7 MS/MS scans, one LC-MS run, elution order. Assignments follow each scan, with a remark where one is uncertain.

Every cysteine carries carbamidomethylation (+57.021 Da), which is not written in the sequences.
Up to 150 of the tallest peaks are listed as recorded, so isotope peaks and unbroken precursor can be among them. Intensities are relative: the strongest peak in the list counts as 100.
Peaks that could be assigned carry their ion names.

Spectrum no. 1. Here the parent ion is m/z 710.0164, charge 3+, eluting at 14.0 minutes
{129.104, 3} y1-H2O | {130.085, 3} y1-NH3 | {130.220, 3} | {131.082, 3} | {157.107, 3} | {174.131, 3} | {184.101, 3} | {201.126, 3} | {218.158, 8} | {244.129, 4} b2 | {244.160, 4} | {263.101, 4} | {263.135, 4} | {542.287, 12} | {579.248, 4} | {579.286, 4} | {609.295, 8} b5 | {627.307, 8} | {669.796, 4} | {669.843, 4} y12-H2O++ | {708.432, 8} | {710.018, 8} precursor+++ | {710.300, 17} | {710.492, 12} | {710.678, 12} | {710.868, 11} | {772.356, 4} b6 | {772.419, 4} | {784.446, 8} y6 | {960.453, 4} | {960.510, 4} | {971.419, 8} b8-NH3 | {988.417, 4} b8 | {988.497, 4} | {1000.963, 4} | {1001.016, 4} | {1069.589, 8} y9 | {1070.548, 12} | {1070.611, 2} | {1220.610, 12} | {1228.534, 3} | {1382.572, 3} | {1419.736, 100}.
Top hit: KDTYTYESAPSTPRPWTK
Conf.: 90%
Competing matches: none
Monoisotopic mass: 2127.0273 Da | Error: +0.0 ppm | Intensity explained: 18%

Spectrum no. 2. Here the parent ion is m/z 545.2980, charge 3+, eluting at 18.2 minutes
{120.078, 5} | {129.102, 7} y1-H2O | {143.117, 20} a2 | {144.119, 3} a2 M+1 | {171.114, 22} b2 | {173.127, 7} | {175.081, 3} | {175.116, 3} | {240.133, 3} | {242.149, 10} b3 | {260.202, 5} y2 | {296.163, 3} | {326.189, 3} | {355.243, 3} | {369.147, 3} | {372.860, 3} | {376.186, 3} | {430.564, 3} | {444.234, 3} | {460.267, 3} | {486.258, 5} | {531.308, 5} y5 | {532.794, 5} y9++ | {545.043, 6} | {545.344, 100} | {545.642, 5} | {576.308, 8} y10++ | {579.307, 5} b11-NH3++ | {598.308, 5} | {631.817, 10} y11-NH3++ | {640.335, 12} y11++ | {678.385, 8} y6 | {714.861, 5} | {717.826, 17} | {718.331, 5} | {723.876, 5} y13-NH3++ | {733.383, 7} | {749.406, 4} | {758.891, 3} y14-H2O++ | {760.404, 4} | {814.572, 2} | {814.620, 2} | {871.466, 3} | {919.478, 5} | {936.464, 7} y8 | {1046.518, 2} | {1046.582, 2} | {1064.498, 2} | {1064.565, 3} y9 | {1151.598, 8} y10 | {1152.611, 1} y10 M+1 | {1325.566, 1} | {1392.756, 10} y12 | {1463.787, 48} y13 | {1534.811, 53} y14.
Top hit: VAAIQSKEEFAEALK
Conf.: 99%
Competing matches: none
Monoisotopic mass: 1632.8723 Da | Error: -0.1 ppm | Intensity explained: 53%

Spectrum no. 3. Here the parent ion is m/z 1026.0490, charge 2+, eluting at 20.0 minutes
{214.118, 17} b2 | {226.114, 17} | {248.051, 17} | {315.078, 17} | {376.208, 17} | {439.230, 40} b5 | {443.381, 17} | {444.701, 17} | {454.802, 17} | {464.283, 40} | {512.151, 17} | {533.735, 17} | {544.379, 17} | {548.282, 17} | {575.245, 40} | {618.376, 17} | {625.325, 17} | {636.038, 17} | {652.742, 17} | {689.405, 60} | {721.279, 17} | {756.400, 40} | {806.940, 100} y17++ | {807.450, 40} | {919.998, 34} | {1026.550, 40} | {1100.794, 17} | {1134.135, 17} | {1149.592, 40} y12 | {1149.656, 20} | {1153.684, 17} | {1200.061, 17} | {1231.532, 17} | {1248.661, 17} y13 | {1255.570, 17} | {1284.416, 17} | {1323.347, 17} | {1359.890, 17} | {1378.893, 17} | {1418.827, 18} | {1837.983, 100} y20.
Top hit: NVPGAPPGLVPGAPAPAQPESK
Conf.: 60%
Competing matches: none

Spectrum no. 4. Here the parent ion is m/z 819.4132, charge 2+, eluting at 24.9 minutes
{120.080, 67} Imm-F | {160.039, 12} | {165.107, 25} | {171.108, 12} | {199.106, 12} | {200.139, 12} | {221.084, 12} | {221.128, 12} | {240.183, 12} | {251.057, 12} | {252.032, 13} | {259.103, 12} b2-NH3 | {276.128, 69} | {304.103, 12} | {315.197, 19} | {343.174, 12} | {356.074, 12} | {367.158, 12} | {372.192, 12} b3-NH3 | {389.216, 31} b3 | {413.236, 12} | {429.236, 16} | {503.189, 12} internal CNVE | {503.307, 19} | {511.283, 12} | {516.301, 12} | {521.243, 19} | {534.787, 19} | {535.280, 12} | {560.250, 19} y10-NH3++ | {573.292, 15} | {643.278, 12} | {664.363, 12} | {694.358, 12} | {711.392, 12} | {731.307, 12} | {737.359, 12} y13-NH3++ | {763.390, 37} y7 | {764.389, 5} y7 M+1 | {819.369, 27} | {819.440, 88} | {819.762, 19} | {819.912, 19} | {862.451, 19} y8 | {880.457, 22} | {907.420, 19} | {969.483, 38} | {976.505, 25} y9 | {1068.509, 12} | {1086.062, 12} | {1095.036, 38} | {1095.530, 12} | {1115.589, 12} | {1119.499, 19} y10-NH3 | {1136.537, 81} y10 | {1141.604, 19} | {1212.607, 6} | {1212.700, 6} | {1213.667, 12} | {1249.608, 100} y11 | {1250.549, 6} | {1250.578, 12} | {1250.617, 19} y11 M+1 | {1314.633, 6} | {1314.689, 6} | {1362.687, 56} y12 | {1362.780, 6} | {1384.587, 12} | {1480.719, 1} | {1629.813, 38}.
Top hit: FQIICNVEIADTSK
Conf.: 90%
Competing matches: none
Monoisotopic mass: 1636.8131 Da | Error: -0.7 ppm | Intensity explained: 36%

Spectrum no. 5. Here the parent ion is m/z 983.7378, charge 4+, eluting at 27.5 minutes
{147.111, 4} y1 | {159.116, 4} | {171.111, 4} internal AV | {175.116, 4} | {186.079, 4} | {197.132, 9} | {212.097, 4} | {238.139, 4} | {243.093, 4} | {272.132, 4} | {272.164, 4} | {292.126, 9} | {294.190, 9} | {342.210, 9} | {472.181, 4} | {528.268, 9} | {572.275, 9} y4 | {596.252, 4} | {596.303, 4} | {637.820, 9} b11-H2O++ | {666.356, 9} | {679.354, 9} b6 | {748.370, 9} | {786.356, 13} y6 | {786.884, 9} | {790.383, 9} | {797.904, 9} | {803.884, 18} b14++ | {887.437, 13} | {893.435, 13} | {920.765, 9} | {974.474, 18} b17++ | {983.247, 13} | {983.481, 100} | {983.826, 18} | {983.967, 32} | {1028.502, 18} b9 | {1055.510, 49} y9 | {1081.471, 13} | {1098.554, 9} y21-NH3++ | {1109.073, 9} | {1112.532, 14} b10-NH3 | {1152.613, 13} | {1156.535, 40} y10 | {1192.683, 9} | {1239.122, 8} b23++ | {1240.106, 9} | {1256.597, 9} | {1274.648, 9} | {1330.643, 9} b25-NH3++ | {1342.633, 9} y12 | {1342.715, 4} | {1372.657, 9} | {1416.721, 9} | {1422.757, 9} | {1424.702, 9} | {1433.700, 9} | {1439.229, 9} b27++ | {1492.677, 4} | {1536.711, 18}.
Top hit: KDNALHTTFTYENAIVEKDGAGTLSVTPTAVDYDFK
Conf.: 90%
Competing matches: none
Monoisotopic mass: 3930.9163 Da | Error: +1.5 ppm | Intensity explained: 34%

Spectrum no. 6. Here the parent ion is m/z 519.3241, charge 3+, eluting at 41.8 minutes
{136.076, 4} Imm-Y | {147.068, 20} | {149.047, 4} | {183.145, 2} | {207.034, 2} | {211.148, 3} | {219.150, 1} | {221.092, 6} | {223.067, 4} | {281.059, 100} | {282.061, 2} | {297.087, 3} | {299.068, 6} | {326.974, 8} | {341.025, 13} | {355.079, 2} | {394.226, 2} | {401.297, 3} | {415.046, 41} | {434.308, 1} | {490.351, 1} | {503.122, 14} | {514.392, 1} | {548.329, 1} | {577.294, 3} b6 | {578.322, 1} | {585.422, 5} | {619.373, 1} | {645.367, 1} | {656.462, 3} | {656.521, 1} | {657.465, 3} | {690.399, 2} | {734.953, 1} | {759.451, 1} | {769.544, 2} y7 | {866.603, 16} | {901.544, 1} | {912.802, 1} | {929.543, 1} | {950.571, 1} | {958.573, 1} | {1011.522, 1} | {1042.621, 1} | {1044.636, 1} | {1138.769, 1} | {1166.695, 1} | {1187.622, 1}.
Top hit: AAYLSAIPLAAILIR
Conf.: 60%
Competing matches: none

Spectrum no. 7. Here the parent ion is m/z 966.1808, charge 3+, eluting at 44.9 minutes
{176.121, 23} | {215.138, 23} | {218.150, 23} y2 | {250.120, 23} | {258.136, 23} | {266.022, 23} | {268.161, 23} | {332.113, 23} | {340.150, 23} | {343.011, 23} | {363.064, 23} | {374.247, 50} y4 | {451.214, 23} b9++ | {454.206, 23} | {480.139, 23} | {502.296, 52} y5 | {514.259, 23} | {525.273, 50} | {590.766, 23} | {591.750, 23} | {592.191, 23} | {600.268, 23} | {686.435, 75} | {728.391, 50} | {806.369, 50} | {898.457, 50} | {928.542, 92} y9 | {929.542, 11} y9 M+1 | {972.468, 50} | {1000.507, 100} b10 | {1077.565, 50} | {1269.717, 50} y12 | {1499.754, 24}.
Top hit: RAGSSDEVVVAEANIELEVLEALQGVAK
Conf.: 90%
Competing matches: none
Monoisotopic mass: 2895.5189 Da | Error: +0.6 ppm | Intensity explained: 34%

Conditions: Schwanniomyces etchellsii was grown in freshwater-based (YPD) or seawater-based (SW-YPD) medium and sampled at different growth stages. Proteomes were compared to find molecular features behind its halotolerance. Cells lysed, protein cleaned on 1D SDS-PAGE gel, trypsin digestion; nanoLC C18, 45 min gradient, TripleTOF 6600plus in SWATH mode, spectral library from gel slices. Recorded for this sample: organism: Schwanniomyces etchellsii; strain: CECT 11406; material: yeast cells. The peptides come from proteins digested with trypsin. Instrument | TripleTOF 6600+.